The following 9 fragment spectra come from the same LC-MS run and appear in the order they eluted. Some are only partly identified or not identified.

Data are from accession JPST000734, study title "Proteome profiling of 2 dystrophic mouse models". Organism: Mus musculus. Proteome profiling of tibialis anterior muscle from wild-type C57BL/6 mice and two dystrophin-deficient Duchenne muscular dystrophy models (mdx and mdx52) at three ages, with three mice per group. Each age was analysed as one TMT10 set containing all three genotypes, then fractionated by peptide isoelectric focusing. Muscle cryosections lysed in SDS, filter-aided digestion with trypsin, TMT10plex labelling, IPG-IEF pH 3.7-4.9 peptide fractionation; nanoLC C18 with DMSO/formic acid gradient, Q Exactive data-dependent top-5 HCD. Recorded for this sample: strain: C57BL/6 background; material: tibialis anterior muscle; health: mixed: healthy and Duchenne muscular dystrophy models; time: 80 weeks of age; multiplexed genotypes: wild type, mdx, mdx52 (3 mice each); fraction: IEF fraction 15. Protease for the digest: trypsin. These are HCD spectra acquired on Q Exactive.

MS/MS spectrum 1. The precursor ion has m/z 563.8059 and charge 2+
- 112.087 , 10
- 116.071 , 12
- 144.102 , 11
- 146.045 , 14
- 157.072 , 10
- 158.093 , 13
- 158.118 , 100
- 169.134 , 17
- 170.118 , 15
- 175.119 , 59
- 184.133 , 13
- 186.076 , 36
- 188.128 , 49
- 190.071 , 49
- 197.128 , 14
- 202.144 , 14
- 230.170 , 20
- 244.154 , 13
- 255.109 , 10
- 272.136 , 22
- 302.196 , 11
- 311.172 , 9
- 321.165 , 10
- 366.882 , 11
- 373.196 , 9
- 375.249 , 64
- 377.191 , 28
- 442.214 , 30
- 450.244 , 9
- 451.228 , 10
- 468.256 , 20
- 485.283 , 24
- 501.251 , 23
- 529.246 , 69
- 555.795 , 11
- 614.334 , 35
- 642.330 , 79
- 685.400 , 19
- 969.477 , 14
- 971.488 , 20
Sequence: [+229.1629]-D[-18.0106]DSIPVNR (confidence 0.45); [+229.1629]-DD[-18.0106]SIPVNR (confidence 0.45)
Localization is not certain.
Assigned peaks (top candidate): 112.087 [imm(R-NH3)], 158.093 [y1-NH3], 175.119 [y1], 230.170 [whole tag], 272.136 [y2-NH3], 311.172 [internal PVN], 442.214 [b2], 468.256 [y4-NH3], 485.283 [y4], 501.251 [a3], 529.246 [b3], 614.334 [a4], 642.330 [b4], 685.400 [y6]

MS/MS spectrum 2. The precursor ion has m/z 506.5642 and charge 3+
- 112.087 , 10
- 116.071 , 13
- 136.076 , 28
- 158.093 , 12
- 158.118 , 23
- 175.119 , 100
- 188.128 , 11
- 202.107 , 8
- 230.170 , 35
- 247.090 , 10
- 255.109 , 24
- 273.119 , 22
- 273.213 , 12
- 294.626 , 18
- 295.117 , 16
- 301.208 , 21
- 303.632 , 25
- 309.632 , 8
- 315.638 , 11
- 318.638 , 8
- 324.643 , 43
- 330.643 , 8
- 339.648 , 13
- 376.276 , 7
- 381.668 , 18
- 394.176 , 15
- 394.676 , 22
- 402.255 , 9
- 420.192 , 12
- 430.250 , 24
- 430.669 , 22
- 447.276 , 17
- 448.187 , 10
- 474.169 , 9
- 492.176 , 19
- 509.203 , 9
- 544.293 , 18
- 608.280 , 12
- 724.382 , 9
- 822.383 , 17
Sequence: [+229.1629]-AENYDISPADR, carrying a calcium ion in place of two protons (+37.947 Da) at an undetermined site (confidence 0.90)
Assigned peaks: 112.087 [imm(R-NH3)], 136.076 [imm(Y)], 158.093 [y1-NH3], 175.119 [y1], 230.170 [whole tag], 273.213 [a1], 301.208 [b1], 339.648 [y6-H2O²⁺], 402.255 [a2], 430.250 [b2], 544.293 [b3], 822.383 [b5]

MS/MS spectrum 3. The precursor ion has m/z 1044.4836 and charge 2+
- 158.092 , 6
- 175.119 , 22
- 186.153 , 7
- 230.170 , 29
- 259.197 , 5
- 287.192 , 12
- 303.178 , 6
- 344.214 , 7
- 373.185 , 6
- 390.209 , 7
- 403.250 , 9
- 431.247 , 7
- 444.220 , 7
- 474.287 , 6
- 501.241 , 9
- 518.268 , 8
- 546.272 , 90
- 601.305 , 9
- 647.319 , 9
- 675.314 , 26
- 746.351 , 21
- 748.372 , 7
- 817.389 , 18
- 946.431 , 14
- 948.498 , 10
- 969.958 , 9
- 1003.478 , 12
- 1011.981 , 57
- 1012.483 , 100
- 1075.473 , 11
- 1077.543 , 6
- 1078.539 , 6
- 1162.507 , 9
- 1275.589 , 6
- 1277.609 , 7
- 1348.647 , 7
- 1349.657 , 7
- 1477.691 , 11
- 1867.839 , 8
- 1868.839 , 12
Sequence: [+229.1629]-GGSDEAAEESLFM[+15.9949]QSQR isolated at M+1 (confidence 0.99)
Assigned peaks: 158.092 [y1-NH3], 175.119 [y1], 230.170 [whole tag], 259.197 [a1], 287.192 [b1], 303.178 [y2], 344.214 [b2], 373.185 [y3-NH3], 390.209 [y3], 403.250 [a3], 431.247 [b3], 501.241 [y4-NH3], 518.268 [y4], 546.272 [b4], 601.305 [y5-CH4SO], 647.319 [a5], 675.314 [b5], 746.351 [b6], 748.372 [y6-CH4SO], 817.389 [b7], 946.431 [b8], 1011.981 [prec-CH4SO²⁺], 1012.483 [y8], 1075.473 [b9], 1162.507 [b10], 1275.589 [b11], 1277.609 [y11-CH4SO], 1348.647 [y12-CH4SO], 1349.657 [y12-CH4SO isotope], 1477.691 [y13-CH4SO]

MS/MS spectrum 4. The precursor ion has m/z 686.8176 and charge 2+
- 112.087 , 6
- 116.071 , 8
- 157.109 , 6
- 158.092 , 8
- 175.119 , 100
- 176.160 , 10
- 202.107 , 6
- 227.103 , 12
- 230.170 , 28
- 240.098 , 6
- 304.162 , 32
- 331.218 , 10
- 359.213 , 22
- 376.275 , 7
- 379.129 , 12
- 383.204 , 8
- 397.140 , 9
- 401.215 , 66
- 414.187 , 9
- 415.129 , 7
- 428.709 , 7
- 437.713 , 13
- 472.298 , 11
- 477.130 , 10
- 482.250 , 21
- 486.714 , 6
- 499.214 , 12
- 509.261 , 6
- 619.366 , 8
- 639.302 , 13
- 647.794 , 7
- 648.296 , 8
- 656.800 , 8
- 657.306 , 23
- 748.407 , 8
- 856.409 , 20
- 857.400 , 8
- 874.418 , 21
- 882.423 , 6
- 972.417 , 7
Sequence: [+229.1629]-ELFEADPER and a calcium ion in place of two protons (+37.947 Da), position not fixed by the fragments (confidence 0.90)
Assigned peaks: 112.087 [imm(R-NH3)], 157.109 [y1-H2O], 158.092 [y1-NH3], 175.119 [y1], 227.103 [internal PE], 230.170 [whole tag], 304.162 [y2], 331.218 [a1], 359.213 [b1], 383.204 [y3-H2O], 401.215 [y3], 472.298 [b2], 619.366 [b3], 748.407 [b4], 972.417 [b6]

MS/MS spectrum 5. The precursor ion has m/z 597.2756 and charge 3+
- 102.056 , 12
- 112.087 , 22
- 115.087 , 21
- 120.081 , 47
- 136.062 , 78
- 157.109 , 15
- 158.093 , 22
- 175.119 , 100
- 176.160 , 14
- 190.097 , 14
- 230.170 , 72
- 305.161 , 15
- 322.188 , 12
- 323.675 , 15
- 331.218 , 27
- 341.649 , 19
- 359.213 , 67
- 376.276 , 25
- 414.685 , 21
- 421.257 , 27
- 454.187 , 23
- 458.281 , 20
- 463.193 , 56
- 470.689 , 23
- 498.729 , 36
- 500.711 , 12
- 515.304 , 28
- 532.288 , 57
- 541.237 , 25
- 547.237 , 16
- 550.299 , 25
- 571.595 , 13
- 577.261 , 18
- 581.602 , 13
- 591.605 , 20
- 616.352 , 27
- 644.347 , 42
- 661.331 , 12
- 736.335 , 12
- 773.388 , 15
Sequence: [+229.1629]-EVGEENVSEEVFR and a calcium ion in place of two protons (+37.947 Da), position not fixed by the fragments (confidence 0.90)
Assigned peaks: 102.056 [imm(E)], 112.087 [imm(R-NH3)], 120.081 [imm(F)], 157.109 [y1-H2O], 158.093 [y1-NH3], 175.119 [y1], 230.170 [whole tag], 305.161 [y2-NH3], 322.188 [y2], 331.218 [a1], 359.213 [b1], 421.257 [y3], 458.281 [b2], 500.711 [y8-NH3²⁺], 515.304 [b3], 532.288 [y4-H2O], 550.299 [y4], 591.605 [prec-NH3³⁺], 616.352 [a4], 644.347 [b4], 773.388 [b5]

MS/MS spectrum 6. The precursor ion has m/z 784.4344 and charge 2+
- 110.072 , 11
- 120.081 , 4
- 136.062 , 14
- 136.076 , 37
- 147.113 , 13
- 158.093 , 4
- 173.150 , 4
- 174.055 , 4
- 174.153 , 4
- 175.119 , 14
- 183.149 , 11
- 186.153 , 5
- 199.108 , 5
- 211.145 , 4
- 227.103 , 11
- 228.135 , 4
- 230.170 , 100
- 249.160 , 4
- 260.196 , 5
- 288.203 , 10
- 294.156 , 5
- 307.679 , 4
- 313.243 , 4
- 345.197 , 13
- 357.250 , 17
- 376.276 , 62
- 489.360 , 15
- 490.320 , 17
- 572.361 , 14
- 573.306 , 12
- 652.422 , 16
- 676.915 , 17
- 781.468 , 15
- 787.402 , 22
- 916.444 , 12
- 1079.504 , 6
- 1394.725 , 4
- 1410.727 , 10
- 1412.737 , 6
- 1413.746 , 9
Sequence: [+229.1629]-DK[+100.0160]VDEYIK[+229.1629] (confidence 0.90)
Assigned peaks: 136.076 [imm(Y)], 230.170 [whole tag], 345.197 [b1], 376.276 [y1], 489.360 [y2], 573.306 [b2], 652.422 [y3], 781.468 [y4], 787.402 [b4], 916.444 [b5], 1079.504 [b6]

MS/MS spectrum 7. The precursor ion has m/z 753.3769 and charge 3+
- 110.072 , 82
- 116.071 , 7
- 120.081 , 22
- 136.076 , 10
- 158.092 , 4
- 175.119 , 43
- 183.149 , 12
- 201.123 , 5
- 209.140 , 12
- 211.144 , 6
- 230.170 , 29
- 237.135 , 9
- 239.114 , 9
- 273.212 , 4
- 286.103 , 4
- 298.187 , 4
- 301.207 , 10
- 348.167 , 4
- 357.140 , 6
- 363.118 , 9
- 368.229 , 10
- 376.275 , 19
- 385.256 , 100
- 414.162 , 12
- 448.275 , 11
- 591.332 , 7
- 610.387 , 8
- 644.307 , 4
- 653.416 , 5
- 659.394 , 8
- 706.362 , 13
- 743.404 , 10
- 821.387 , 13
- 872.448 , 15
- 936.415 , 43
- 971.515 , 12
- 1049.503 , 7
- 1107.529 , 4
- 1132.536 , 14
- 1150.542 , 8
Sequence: [+229.1629]-AFE[+14.0157]DDDITHVEGSVDPIR (confidence 0.90)
Assigned peaks: 110.072 [imm(H)], 120.081 [imm(F)], 158.092 [y1-NH3], 175.119 [y1], 183.149 [internal PI-CO], 209.140 [internal HV-CO], 211.144 [internal PI], 230.170 [whole tag], 237.135 [internal HV], 239.114 [internal TH], 273.212 [a1], 301.207 [b1], 368.229 [y3-NH3], 385.256 [y3], 448.275 [b2], 591.332 [b3], 644.307 [b9²⁺], 706.362 [b4], 743.404 [y7], 821.387 [b5], 872.448 [y8], 936.415 [b6], 971.515 [y9], 1049.503 [b7], 1132.536 [b8-H2O], 1150.542 [b8]

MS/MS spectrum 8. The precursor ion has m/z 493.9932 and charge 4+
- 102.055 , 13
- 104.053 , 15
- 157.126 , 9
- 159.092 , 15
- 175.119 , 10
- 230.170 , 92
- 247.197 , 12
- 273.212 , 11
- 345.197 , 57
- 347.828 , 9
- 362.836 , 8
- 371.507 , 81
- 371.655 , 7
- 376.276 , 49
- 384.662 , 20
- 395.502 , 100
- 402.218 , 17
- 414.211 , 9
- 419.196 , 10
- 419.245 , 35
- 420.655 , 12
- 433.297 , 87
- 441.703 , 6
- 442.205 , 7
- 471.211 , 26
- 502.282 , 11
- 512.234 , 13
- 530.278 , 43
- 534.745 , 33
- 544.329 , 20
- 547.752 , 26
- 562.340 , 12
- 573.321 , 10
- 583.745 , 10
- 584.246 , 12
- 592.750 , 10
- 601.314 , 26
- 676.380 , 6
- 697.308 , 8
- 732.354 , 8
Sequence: [+229.1629]-DGQAMLWDLNEGK[+229.1629], carrying a calcium ion in place of two protons (+37.947 Da) at an undetermined site (confidence 0.90)
Assigned peaks: 102.055 [imm(E)], 104.053 [imm(M)], 159.092 [imm(W)], 230.170 [whole tag], 345.197 [b1], 376.276 [y1], 402.218 [b2], 433.297 [y2], 502.282 [a3], 530.278 [b3], 544.329 [y3-H2O], 562.340 [y3], 573.321 [a4], 601.314 [b4], 676.380 [y4], 732.354 [b5]

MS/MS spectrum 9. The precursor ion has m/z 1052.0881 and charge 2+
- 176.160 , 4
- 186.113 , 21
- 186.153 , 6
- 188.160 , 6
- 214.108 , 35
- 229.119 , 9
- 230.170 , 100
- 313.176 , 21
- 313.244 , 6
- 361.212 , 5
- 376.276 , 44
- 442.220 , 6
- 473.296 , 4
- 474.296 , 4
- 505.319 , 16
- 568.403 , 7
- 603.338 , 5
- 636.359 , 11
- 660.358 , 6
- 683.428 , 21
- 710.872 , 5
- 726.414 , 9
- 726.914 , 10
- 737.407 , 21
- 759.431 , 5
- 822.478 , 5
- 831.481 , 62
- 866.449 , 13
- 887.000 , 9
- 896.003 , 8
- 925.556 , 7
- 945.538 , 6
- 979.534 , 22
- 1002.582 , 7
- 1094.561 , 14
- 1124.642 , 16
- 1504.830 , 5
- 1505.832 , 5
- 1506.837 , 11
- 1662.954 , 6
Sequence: [+229.1629]-IVEPLK[+100.0160]DIETMEK[+229.1629] (confidence 0.80)
Assigned peaks: 230.170 [whole tag], 376.276 [y1], 505.319 [y2], 636.359 [y3], 737.407 [y4], 866.449 [y5], 979.534 [y6], 1094.561 [y7], 1124.642 [b7]